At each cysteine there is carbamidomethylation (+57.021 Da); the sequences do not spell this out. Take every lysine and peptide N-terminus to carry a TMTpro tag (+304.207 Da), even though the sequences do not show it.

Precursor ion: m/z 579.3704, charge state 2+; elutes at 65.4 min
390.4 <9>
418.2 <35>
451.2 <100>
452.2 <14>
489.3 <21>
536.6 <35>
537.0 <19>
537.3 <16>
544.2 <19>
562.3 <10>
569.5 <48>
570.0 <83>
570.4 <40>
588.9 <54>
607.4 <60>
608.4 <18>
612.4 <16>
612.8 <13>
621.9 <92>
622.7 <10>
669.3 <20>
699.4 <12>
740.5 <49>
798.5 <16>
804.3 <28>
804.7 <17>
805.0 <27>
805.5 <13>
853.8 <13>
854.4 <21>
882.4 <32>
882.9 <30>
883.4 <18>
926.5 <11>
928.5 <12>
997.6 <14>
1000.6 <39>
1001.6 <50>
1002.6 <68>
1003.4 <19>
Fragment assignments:
* 669.3 = y7
* 740.5 = y8 +A
* 418.2 = b1 +I
* 489.3 = b2 +A
* 699.4 = b4 +PL
* 798.5 = b5 +V
* 926.5 = b7 +GA
* 390.4 = a1
* 570.0 = parent-H2O++
Match: IAPLVGAGR [90%]
Modified residues: only the fixed ones; Chemical formula: C46[13C]7H93N13[15N]2O13; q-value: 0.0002; Protein match: Kynureninase (kynU, A0A291QCQ2); Protein positions: 84-92; Precursor neutral mass: 1156.726 Da

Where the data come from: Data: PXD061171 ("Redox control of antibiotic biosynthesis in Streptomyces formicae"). The sample was obtained from Streptomyces formicae. Recorded for this sample: material: whole-cell biomass; medium: SFM agar; time: 5 days growth. Proteolysis: trypsin. Mass spectrometer Orbitrap Eclipse, fragmentation CID. Low-resolution MS/MS; allow 0.5 m/z on fragment masses.